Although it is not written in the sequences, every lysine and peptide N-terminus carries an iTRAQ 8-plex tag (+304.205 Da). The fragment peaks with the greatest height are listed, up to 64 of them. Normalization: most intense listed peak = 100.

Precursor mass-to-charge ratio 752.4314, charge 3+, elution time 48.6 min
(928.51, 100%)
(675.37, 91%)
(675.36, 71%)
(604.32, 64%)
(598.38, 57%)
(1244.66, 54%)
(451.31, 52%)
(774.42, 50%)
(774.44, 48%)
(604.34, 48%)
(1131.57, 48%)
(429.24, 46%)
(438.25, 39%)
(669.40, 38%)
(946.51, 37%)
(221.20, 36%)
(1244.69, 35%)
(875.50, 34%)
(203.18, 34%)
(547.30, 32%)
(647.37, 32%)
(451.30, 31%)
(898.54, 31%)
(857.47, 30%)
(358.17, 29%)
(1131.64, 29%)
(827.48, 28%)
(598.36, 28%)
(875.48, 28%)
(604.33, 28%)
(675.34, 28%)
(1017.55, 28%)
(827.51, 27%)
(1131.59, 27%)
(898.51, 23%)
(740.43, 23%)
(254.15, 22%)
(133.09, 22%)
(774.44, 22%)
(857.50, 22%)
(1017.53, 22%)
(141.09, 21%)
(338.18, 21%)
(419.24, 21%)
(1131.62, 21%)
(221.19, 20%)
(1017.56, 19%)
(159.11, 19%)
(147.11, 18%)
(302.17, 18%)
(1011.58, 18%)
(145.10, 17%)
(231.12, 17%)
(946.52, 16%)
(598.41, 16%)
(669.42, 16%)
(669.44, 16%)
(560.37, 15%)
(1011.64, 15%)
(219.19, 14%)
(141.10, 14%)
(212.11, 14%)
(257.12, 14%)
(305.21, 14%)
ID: GGQGAVTAANILASAAFK, high, 99%
PTMs: only the fixed ones
Molecular formula: C86[13C]14H167N27[15N]2O29
Cleavages seen: 14 of 17
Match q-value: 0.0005
Observed mass: 2254.272 Da
Order taken from the database: G1-Q3, S14-A15
Identified fragments:
(928.51, 100%) <b8-H2O>
(675.37, 91%) <b5>
(675.36, 71%) <unassigned>
(604.32, 64%) <unassigned>
(598.38, 57%) <y2>
(1244.66, 54%) <unassigned>
(451.31, 52%) <y1>
(774.42, 50%) <unassigned>
(774.44, 48%) <b6>
(604.34, 48%) <b4>
(1131.57, 48%) <unassigned>
(429.24, 46%) <unassigned>
(438.25, 39%) <unassigned>
(669.40, 38%) <unassigned>
(946.51, 37%) <unassigned>
(221.20, 36%) <unassigned>
(1244.69, 35%) <b11>
(875.50, 34%) <b7>
(203.18, 34%) <unassigned>
(547.30, 32%) <b3>
(647.37, 32%) <a5>
(451.30, 31%) <unassigned>
(898.54, 31%) <y6>
(857.47, 30%) <b7-H2O>
(358.17, 29%) <int. TAAN>
(1131.64, 29%) <unassigned>
(827.48, 28%) <y5>
(598.36, 28%) <unassigned>
(875.48, 28%) <unassigned>
(604.33, 28%) <unassigned>
(675.34, 28%) <unassigned>
(1017.55, 28%) <unassigned>
(827.51, 27%) <unassigned>
(1131.59, 27%) <unassigned>
(898.51, 23%) <unassigned>
(740.43, 23%) <unassigned>
(254.15, 22%) <unassigned>
(133.09, 22%) <unassigned>
(774.44, 22%) <unassigned>
(857.50, 22%) <unassigned>
(1017.53, 22%) <unassigned>
(141.09, 21%) <unassigned>
(338.18, 21%) <unassigned>
(419.24, 21%) <unassigned>
(1131.62, 21%) <b10>
(221.19, 20%) <unassigned>
(1017.56, 19%) <b9>
(159.11, 19%) <unassigned>
(147.11, 18%) <unassigned>
(302.17, 18%) <unassigned>
(1011.58, 18%) <unassigned>
(145.10, 17%) <unassigned>
(231.12, 17%) <unassigned>
(946.52, 16%) <b8>
(598.41, 16%) <unassigned>
(669.42, 16%) <y3>
(669.44, 16%) <unassigned>
(560.37, 15%) <unassigned>
(1011.64, 15%) <y7>
(219.19, 14%) <unassigned>
(141.10, 14%) <unassigned>
(212.11, 14%) <unassigned>
(257.12, 14%) <int. QGA>
(305.21, 14%) <intact tag>

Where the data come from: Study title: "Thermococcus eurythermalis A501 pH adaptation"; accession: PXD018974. The sample is from Thermococcus eurythermalis. The sample: strain: A501; material: cells; medium: Thermococcales rich medium; time: mid-exponential phase; mixed conditions: pH 4, pH 7 (control), pH 9; genome: CP008887-CP008888. The digesting enzyme was trypsin. Mass spectrometer used: TripleTOF 5600.